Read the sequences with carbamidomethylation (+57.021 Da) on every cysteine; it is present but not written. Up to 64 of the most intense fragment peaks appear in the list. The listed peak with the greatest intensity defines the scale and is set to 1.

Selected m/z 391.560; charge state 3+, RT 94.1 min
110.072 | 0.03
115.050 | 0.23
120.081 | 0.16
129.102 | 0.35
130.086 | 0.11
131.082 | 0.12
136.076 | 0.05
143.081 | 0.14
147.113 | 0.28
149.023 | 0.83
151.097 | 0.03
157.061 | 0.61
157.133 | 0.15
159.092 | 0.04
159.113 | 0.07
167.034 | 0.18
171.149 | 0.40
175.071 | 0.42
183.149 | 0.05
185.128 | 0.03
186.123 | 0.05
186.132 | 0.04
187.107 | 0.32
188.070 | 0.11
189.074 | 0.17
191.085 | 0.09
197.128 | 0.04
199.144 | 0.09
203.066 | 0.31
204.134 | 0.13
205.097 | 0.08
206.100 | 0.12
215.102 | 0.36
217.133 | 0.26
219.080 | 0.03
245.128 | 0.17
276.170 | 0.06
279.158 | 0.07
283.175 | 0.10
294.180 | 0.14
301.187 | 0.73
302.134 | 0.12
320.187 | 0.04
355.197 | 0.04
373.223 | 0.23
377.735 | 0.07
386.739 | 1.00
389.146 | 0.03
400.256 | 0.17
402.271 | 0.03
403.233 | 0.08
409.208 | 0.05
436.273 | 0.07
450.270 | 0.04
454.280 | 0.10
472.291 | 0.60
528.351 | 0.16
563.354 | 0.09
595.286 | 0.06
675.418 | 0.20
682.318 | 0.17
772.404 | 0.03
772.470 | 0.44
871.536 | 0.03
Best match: SDVVPFKVPGK (very strong, 99%)
PTMs: none; Intensity explained: 64%; Bond coverage: 9 of 10; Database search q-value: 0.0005; Source protein: Trifunctional enzyme subunit beta, mitochondrial (HADHB, P55084); Position in protein: 262-272; Protein's organism: Homo sapiens; Specificity: one end was not made by the enzyme; Residues whose order the peaks leave open: S1-D2
Matched peaks: y1 (147.113), y2 (204.134), y3 (301.187), y3^2 (151.097), y4 (400.256), y5 (528.351), y6 (675.418), y7 (772.470), y7^2 (386.739), y8 (871.536), y8^2 (436.273), b2 (203.066), b3 (302.134), y1-H2O (129.102), y1-NH3 (130.086), y2-H2O (186.123), y2-NH3 (187.107), y3-H2O (283.175), a2 (175.071), int. VV-CO (171.149), int. VP (197.128), int. VV (199.144), int. DV (215.102), int. PF-CO (217.133), int. PF (245.128), int. FK (276.170), int. PFK (373.223), int. VPFK (472.291), immonium F (120.081)

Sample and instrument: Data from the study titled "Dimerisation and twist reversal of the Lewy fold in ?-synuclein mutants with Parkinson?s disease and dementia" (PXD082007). The biological material was derived from Homo sapiens. Recorded for this sample: material: brain; extract: sarkosyl-insoluble fraction; clinical group: Parkinson's disease; method: label-free LC-MS/MS, Q Exactive Plus. Digestion: trypsin. Note that fragmentation was by HCD.